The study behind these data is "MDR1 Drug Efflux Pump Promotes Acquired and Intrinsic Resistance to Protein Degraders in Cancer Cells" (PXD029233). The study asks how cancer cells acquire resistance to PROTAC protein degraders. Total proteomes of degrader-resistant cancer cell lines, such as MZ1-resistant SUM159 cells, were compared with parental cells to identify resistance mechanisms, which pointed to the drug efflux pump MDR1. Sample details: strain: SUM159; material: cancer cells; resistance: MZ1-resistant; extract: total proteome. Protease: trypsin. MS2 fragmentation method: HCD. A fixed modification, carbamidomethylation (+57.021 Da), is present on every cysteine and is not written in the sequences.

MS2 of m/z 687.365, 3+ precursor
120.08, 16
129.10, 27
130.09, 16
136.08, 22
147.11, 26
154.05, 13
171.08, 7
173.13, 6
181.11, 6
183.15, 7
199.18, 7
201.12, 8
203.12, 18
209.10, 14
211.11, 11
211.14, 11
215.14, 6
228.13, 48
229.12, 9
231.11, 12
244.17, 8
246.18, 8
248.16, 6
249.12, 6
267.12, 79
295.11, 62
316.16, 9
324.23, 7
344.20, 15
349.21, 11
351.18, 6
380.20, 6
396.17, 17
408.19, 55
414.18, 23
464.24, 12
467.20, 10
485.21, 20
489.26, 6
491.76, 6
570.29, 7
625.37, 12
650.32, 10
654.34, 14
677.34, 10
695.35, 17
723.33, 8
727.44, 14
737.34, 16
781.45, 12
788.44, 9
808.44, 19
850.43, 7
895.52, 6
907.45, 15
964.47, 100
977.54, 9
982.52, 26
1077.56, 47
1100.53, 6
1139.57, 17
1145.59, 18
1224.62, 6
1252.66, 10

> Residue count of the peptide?
Length: 18 residues.

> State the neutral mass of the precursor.
2059.073 Da, where the mass equals 3 times (m/z − 1.00728).

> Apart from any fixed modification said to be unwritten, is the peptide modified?
The answer is no.

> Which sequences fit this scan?
EFHAPLIIDENGVHELVK (prob. 99%)

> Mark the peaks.
imm. F 120.08, y1-H2O 129.10, y1-NH3 130.09, y1 147.11, y2 246.18, a2 249.12, internal PLI 324.23, b3-H2O 396.17, b3 414.18, b4-H2O 467.20, b4 485.21, y10++ 570.29, y5 625.37, b6-H2O 677.34, b6 695.35, y7 781.45, y14++ 788.44, b7 808.44, y8 895.52, y10 1139.57, y11 1252.66
Another precursor seems to contribute: M[Oxidation]FIGGLSWDTTK (2+, m/z 686.34): y2 248.16, b2 295.11, y3 349.21, b3 408.19, y4 464.24, y5 650.32, y6 737.34, y7 850.43, y8 907.45, y9 964.47, y10 1077.56, y11 1224.62